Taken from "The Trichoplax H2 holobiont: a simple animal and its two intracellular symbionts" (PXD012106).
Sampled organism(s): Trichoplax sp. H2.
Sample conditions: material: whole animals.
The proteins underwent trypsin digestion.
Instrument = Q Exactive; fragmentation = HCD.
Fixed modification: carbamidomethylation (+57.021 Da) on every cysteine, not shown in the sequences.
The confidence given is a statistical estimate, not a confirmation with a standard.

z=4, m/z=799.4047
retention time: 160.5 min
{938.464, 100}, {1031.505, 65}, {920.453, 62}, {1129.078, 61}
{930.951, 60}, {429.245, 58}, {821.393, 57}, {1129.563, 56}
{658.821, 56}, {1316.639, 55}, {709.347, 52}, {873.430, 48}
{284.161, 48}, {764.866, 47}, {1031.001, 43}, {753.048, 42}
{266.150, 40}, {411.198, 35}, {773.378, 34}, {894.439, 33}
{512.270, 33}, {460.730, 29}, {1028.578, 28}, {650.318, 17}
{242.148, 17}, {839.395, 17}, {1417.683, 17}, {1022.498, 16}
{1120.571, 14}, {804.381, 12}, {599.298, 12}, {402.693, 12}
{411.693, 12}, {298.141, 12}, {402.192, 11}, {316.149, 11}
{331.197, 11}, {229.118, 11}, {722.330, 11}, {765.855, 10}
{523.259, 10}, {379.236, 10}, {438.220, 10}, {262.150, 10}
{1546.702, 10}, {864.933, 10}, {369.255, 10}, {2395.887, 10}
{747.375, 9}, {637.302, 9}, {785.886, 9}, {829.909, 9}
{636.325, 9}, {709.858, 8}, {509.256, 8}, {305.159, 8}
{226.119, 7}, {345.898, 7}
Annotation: 262.150 y2 | 1316.639 y11 | 658.821 y11 2+ | 1417.683 y12 | 709.347 y12 2+ | 773.378 y13 2+ | 829.909 y14 2+ | 873.430 y15 2+ | 930.951 y16 2+ | 1031.001 y18 2+ | 753.048 y20 3+ | 523.259 b5 | 637.302 b6 | 839.395 b8 | 938.464 b9 | 764.866 y13-NH3 2+ | 1022.498 y18-NH3 2+ | 821.393 b8-H2O | 411.198 b8-H2O 2+ | 411.693 b8-NH3 2+ | 920.453 b9-H2O | 460.730 b9-H2O 2+ | 509.256 b10-H2O 2+ | 226.119 int PQ | 229.118 int LD | 242.148 int IQ | 266.150 int PVS-H2O | 284.161 int PVS | 298.141 int SLD-H2O | 316.149 int SLD | 512.270 int PVSLD | 599.298 int PVSLDS | 1031.505 y18 2+ isotope
Peptide matches:
  VGQHTNTTVPVSLDSIQTPQETKEEVNSR	0.90
Mods: none; Chemical formula: C133H220N40O51; Backbone bonds with an ion: 12 of 28; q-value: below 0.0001; Observed mass: 3193.590 Da; Order taken from the database: V1-T5, P10-V11, S12-L13, P19-N27, S28-R29